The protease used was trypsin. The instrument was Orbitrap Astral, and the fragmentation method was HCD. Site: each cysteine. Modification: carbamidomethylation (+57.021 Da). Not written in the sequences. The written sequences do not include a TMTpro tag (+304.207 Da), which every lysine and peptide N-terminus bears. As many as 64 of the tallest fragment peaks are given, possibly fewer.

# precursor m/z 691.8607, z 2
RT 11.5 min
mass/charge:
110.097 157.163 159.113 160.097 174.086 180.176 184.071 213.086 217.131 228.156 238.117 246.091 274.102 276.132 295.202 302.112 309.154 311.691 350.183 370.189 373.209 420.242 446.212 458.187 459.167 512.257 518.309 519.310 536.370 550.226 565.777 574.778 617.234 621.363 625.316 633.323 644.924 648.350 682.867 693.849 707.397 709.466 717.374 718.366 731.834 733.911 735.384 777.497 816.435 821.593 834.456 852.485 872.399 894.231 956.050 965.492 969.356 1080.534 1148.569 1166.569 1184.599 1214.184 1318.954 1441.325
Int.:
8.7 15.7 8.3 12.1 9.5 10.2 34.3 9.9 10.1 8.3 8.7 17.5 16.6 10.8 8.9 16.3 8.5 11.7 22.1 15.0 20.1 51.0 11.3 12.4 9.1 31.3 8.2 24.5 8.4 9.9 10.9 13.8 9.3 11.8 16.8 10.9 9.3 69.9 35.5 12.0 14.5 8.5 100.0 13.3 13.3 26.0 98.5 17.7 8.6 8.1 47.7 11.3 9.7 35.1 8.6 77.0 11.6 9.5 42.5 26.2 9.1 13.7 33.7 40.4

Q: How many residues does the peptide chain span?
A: 10 residues.

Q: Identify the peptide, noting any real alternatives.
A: DVESVMNSVV
Match probability: 99%
Other contenders: none close

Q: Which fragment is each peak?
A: 420.242 is b1+, 519.310 is b2+, 648.350 is b3+, 735.384 is b4+, 834.456 is b5+, 965.492 is b6+, 1166.569 is b8+, 717.374 is b4-H2O+, 816.435 is b5-H2O+, 246.091 is MN internal

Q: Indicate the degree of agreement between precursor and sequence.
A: The calculated m/z equals 691.8615; accordingly, the error equals -1.1 ppm.

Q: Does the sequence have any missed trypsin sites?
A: No.

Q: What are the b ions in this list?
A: b1, b2, b3, b4, b5, b6 and b8.

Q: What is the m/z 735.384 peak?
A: m/z 735.384 is assigned as b4+, that is, the first 4 residues (DVES), charge 1+.